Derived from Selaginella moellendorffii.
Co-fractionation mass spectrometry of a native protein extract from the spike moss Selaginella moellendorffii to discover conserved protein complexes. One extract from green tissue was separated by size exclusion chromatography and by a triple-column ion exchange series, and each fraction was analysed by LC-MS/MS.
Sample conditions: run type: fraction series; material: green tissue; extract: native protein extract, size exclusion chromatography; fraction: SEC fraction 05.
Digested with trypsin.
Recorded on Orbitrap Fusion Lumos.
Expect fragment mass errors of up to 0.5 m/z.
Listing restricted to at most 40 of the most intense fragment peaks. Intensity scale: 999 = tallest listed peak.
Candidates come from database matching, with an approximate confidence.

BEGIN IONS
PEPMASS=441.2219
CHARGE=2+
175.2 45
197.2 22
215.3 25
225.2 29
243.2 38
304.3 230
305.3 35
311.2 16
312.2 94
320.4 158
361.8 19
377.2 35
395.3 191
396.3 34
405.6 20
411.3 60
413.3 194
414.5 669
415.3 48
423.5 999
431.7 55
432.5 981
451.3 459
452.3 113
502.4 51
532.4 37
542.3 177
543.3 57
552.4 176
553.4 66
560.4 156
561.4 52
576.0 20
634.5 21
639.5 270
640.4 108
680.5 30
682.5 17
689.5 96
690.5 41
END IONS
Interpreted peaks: 175.2 -> y1, 215.3 -> a2, 225.2 -> b2-H2O, 243.2 -> b2, 304.3 -> y2, 312.2 -> b3-H2O, 320.4 -> y5++, 413.3 -> b4-H2O, 432.5 -> precursor-H2O++, 451.3 -> y3, 452.3 -> y3 isotope, 552.4 -> y4, 553.4 -> y4 isotope, 560.4 -> b5-H2O, 561.4 -> b5-H2O isotope, 639.5 -> y5, 640.4 -> y5 isotope, 689.5 -> b6-H2O, 690.5 -> b6-H2O isotope
Putative peptide: ELSTFER
Conf.: 99%
Other candidates: none
Molecular formula: C38H60N10O14
Monoisotopic mass: 880.4290 Da
Intensity explained: 56%
Protein: Uncharacterized protein (SELMODRAFT_174757, D8RVV7)
Position in protein: 90-96
Measured neutral mass: 880.429 Da
Order not shown by the fragments: E1-L2